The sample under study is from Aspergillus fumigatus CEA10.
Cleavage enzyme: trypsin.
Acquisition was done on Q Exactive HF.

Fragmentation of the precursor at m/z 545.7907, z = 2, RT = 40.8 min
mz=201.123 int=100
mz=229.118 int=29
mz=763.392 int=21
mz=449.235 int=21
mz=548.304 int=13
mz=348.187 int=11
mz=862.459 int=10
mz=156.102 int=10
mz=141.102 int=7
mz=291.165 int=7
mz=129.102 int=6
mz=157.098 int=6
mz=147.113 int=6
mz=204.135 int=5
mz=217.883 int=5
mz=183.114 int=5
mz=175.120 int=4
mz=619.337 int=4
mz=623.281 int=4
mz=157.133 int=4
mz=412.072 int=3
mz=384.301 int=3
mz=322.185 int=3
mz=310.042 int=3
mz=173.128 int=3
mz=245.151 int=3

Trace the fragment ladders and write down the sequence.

Precursor: m/z 545.7907; charge: 2+; neutral mass: 1089.567 Da.

With water plus a proton (19.018) as the starting point, the y ladder from the C-terminus reads:
y1 147.113: +128.095 = K
y2 204.135: +57.022 = G
y3 291.165: +87.030 = S
y4 348.187: +57.022 = G
y5 449.235: +101.048 = T
y6 548.304: +99.069 = V
y7 619.337: +71.033 = A
y9 763.392: +144.055 = a gap that fits G + S (order open)
y10 862.459: +99.067 = V
Remainder from the last y ion to MH+: 228.12 = a gap that fits D + L/I, or E + V (order open)

These steps get as far as [228.12 Da]V[144.055 Da]AVTGSGK, leaving the gaps open.

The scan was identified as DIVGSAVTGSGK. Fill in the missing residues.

- DI: calculated 228.111, observed 228.12
- GS: calculated 144.053, observed 144.055
Its calculated mass is 1089.567 Da, and the precursor gives 1089.567.

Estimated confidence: 99%
Peak assignments: {"a2": 201.123, "b2": 229.118, "y9": 763.392, "y5": 449.235, "y6": 548.304, "y4": 348.187, "y10": 862.459, "y3": 291.165, "y1-H2O": 129.102, "internal-VG": 157.098, "y1": 147.113, "y2": 204.135, "y7": 619.337}